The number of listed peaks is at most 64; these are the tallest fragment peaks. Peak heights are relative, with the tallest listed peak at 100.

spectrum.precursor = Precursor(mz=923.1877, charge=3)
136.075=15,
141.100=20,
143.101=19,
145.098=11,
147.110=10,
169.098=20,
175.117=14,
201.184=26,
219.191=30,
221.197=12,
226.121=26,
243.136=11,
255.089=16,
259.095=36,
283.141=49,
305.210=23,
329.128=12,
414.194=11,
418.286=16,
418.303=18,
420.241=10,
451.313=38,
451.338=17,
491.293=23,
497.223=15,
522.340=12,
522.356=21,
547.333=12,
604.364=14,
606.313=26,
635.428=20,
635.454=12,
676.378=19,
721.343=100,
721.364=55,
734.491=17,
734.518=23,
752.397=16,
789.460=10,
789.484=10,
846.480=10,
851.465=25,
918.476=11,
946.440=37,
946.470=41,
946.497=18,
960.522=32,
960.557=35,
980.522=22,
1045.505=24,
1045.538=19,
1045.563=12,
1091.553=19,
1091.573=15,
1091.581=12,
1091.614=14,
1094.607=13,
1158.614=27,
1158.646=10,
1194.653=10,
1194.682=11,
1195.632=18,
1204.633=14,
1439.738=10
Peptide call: (+304.21)-LEELGNMLTGLDAGDSIVIAK(+304.21)
Certainty: secure
Mods: an iTRAQ 8-plex tag on the N-terminus and an iTRAQ 8-plex tag on K21 | Formula: C107[13C]14H207N29[15N]2O39S | Intensity explained: 19% | Observed mass: 2766.541 Da
Peak identities:
- 305.21: tag ion
- 418.30: b1
- 451.31: y1
- 522.36: y2
- 547.33: b2
- 635.43: y3
- 676.38: b3
- 734.52: y4
- 789.46: b4
- 846.48: b5
- 960.52: b6
- 1091.57: b7
- 1204.63: b8

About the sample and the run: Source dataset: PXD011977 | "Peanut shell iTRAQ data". In terms of species, the sample is from Arachis hypogaea. Conditions of this sample: run type: fraction series; material: shell; extract: high-pH reversed-phase peptide fraction; itraq channels: mixed treatment conditions. Proteolytic enzyme: trypsin. Tandem mass spectra were obtained on TripleTOF 5600.